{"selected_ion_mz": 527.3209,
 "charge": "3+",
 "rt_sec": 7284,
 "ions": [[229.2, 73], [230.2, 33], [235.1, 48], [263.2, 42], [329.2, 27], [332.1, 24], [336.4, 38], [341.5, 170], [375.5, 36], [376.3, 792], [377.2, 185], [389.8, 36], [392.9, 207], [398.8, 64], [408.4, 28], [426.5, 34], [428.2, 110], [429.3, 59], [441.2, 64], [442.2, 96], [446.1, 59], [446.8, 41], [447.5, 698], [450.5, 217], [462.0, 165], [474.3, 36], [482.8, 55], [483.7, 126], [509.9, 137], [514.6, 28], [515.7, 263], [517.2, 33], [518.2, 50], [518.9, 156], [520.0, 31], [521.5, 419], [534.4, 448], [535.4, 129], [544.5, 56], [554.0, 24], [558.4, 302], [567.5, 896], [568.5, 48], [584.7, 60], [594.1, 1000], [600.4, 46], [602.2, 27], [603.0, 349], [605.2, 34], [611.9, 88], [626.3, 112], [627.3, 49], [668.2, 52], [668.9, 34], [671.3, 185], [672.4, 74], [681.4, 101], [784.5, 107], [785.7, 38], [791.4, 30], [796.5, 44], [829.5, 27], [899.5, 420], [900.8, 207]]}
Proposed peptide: (+229.16)-VLTGALDFSAK(+229.16)
Chance of being right: 99%
Mods: a TMT 6/10/11-plex tag on the N-terminus and a TMT 6/10/11-plex tag on K11; Chemical formula: C67[13C]8H124N14[15N]2O20; Theoretical neutral mass: 1578.9387 Da; Cleavages seen: 9 of 10; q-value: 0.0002; Protein: Metal transporter cnnm-1 (PAPYR_5987, A0ABQ8UGC5); Protein's organism: Paratrimastix pyriformis
Interpreted peaks:
329.2,b1
341.5,y4++
376.3,y1
377.2,y1 isotope
392.9,b6++
398.8,y5++
442.2,b2
447.5,y2
450.5,b7++
521.5,prec-H2O+++
534.4,y3
535.4,y3 isotope
558.4,b9-H2O++
567.5,b9++
594.1,b10-H2O++
600.4,b4
603.0,b10++
626.3,y10++
671.3,b5
672.4,b5 isotope
681.4,y4
784.5,b6
785.7,b6 isotope
796.5,y5
899.5,b7

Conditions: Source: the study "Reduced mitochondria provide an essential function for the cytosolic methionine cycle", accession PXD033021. This sample is of Paratrimastix pyriformis origin. Sample details: material: cells; tmt channels: differential centrifugation subcellular fractions (LOPIT). Protease for the digest: trypsin. Instrument: Orbitrap Fusion (fragmentation by CID). The fragment scans are low resolution (about ±0.5 m/z).